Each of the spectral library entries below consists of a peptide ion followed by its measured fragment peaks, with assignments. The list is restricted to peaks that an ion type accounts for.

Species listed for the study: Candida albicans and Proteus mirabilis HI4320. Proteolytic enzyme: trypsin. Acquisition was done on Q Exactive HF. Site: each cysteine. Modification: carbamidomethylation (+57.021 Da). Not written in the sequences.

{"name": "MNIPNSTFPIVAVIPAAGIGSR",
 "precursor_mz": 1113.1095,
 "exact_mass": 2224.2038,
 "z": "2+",
 "msms": [[120.081, 12.6, "imm. F"], [175.119, 11.7, "y1"], [183.148, 7.9, "IP-CO internal"], [184.108, 5.5, "PN-CO internal"], [211.145, 8.5, "IP internal"], [212.103, 42.1, "PN internal"], [229.064, 6.7, "b2-NH3"], [242.150, 4.4, "AGI internal"], [245.128, 4.7, "y2-NH3"], [246.090, 51.4, "b2"], [281.124, 13.1, "PNS-H2O internal"], [299.135, 26.0, "PNS internal"], [310.213, 8.9, "PIV internal"], [319.170, 7.6, "y3"], [359.174, 7.4, "b3"], [381.249, 12.2, "PIVA internal"], [400.181, 9.5, "PNST internal"], [480.317, 11.1, "PIVAV internal"], [489.276, 7.5, "y5"], [547.248, 7.6, "PNSTF internal"], [560.323, 6.1, "y6"], [593.405, 5.8, "PIVAVI internal"], [711.378, 14.7, "y8-NH3"], [728.406, 70.5, "y8"], [841.497, 26.8, "y9"], [940.553, 14.5, "y10"], [1011.601, 33.8, "y11"], [1110.660, 16.9, "y12"], [1223.729, 5.7, "y13"], [1320.801, 100.0, "y14"], [1467.852, 18.2, "y15"], [1568.906, 7.5, "y16"], [1655.954, 5.3, "y17"], [1867.032, 9.8, "y19"]]}
Reliability: confident, 99%

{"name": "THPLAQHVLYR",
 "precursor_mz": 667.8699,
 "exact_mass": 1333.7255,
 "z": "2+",
 "msms": [[136.076, 7.9, "imm. Y"], [158.092, 3.4, "y1-NH3"], [175.120, 21.1, "y1"], [183.150, 21.7, "PL-CO internal"], [209.140, 7.4, "HV-CO internal"], [211.119, 14.3, "a2"], [211.144, 14.3, "PL internal"], [221.103, 10.5, "b2-H2O"], [235.118, 3.6, "HP internal"], [237.135, 5.3, "HV internal"], [239.114, 92.6, "b2"], [282.182, 7.6, "PLA internal"], [338.181, 7.1, "y2"], [436.231, 6.6, "AQHV internal"], [451.267, 9.8, "y3"], [547.301, 11.0, "PLAQH internal"], [550.336, 11.5, "y4"], [646.370, 15.4, "PLAQHV internal"], [687.391, 17.9, "y5"], [815.447, 9.3, "y6"], [886.493, 27.4, "y7"], [999.572, 10.0, "y8"], [1079.593, 8.2, "y9-NH3"], [1096.627, 100.0, "y9"]]}
Reliability: confident, 99%